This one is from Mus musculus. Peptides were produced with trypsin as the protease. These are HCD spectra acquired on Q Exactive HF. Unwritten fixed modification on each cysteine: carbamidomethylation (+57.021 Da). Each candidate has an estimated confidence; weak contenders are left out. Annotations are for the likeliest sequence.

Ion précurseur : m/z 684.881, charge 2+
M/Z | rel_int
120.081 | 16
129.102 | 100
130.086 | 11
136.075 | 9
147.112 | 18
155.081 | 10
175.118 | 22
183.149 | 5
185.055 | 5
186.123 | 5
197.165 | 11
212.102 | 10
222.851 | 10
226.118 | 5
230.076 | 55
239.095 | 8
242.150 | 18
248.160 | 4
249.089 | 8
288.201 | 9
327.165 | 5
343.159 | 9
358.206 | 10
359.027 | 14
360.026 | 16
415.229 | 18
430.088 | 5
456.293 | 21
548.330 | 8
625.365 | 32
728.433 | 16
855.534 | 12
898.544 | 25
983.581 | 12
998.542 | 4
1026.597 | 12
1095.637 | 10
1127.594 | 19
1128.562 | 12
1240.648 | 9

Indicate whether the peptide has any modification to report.
None to report.

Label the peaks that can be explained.
147.112  y1 +K
358.206  y3 +PN
415.229  y4 +G
625.365  y6 +PL
998.542  y9 +EML
1127.594  y10 +E
1240.648  y11 +I
129.102  y1-H2O
130.086  y1-NH3

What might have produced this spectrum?
KIEEMLPLGPNK, 0.99

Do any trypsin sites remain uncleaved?
Number missed: 1, directly after K1.

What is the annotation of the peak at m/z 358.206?
The peak at m/z 358.206 belongs to y3, i.e. the last 3 residues (PNK), charge 1+.